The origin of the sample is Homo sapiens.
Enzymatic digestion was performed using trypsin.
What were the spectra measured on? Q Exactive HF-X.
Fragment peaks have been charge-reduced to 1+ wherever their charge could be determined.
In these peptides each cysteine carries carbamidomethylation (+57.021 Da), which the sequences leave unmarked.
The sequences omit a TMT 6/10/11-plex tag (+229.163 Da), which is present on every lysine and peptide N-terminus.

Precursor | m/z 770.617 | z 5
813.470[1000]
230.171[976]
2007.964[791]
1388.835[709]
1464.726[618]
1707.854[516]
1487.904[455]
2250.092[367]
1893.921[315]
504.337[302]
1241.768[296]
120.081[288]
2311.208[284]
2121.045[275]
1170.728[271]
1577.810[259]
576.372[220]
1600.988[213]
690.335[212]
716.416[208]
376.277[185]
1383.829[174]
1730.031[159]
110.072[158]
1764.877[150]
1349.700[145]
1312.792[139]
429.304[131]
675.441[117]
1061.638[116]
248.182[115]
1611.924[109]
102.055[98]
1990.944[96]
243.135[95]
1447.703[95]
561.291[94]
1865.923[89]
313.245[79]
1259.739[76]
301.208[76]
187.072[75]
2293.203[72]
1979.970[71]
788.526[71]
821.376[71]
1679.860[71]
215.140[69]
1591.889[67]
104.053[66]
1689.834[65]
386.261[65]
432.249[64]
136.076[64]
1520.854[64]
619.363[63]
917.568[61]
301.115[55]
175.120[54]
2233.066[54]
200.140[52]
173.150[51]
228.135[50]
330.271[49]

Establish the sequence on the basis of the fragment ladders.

The precursor's neutral mass is 3848.049 Da, given m/z 770.617 and charge 5+.

Starting from water plus a proton (19.018), the y series reads from the C-terminus:
y1 376.277: +357.259 = K(+229.16)
y2 504.337: +128.060 = Q
y3 619.363: +115.026 = D
y4 716.416: +97.053 = P
y5 813.470: +97.054 = P
y6 1170.728: +357.258 = K(+229.16)
y7 1241.768: +71.040 = A
y8 1388.835: +147.067 = F
y9 1487.904: +99.069 = V
y10 1600.988: +113.084 = L/I
y11 1730.031: +129.043 = E
What remains between the final y ion and the whole peptide (MH+)? 2119.02 = an unresolved gap

From the N-terminus, the b series, with one proton (1.007) as its origin:
b1 301.208: +300.201 = A with the terminal +229.16
b2 432.249: +131.041 = M
b3 561.291: +129.042 = E
b4 690.335: +129.044 = E
b5 821.376: +131.041 = M
b? 1349.700: +528.324 = an unresolved gap
b? 1464.726: +115.026 = D
b? 1577.810: +113.084 = L/I

b 1577.810 plus y 1730.031 differs from the neutral mass plus two protons by 542.22 = an unresolved gap

From these steps alone: AMEEM[gap 528.324]DL[gap 542.22]ELVFAKPPDQK. Leu and Ile weigh the same, so both are written L.

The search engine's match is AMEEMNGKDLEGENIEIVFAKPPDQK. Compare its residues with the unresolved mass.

528.324 Da is NGK(+229.16), whose residues add up to 528.322.
542.22 Da is EGENI, whose residues add up to 542.234.
The whole peptide comes to 3848.051 Da, against 3848.049 measured.

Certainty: confident
What each peak is:
y1	376.277
y2	504.337
y3	619.363
y4	716.416
y5	813.470
y6	1170.728
y7	1241.768
y8	1388.835
y9	1487.904
y10	1600.988
y11	1730.031
b1	301.208
b2	432.249
b3	561.291
b4	690.335
b5	821.376
b8	1349.700
b9	1464.726
b10	1577.810
b9-NH3	1447.703
b11-NH3	1689.834
internal-EG	187.072
internal-NI-CO	200.140
internal-LE-CO	215.140
internal-NI	228.135
internal-LE	243.135
internal-GEN	301.115
internal-AK	429.304
internal-FAK	576.372
internal-VFAK	675.441
imm(E)	102.055
imm(M)	104.053
imm(F)	120.081
whole tag	230.171